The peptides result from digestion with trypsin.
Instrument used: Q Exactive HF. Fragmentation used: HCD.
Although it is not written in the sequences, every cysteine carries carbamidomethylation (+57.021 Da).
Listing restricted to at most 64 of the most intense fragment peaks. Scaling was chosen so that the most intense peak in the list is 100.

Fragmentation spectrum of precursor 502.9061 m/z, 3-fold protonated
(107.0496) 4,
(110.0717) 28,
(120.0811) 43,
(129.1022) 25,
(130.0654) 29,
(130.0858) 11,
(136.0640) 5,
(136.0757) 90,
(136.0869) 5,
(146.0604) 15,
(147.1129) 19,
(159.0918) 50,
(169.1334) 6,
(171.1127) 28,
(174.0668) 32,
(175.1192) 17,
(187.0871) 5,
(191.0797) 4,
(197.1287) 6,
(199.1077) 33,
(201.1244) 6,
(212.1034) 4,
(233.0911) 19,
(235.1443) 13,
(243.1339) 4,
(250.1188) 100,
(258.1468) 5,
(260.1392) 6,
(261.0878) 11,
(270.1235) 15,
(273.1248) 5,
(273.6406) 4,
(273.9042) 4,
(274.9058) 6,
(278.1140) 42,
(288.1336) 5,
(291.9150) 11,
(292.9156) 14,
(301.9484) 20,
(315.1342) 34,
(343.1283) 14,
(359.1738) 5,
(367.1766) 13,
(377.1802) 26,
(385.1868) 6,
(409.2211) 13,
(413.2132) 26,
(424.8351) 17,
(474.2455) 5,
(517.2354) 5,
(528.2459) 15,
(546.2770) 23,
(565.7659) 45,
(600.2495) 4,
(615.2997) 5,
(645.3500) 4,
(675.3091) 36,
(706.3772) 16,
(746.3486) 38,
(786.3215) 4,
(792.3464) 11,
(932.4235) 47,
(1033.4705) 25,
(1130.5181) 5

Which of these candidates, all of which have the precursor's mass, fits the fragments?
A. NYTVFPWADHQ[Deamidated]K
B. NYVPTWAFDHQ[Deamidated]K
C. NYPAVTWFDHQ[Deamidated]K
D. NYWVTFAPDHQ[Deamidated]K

The answer is B. Matched b and y ions stand at 5 for A, 13 for B, 6 for C and 5 for D.

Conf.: 98%
Interpreted peaks: 110.0717 -> imm H; 120.0811 -> imm F; 129.1022 -> y1-H2O; 130.0858 -> y1-NH3; 136.0757 -> imm Y; 147.1129 -> y1; 159.0918 -> imm W; 169.1334 -> internal VP-CO; 171.1127 -> internal PT-CO; 197.1287 -> internal VP; 199.1077 -> internal PT; 250.1188 -> a2; 260.1392 -> internal TW-CO; 261.0878 -> b2-NH3; 270.1235 -> internal TW-H2O; 278.1140 -> b2; 288.1336 -> internal TW; 359.1738 -> b3-H2O; 367.1766 -> internal PTW-H2O; 377.1802 -> b3; 385.1868 -> internal PTW; 413.2132 -> y3; 517.2354 -> y8 2+; 528.2459 -> y4; 565.7659 -> y9 2+; 615.2997 -> y10 2+; 675.3091 -> y5; 746.3486 -> y6; 932.4235 -> y7; 1033.4705 -> y8; 1130.5181 -> y9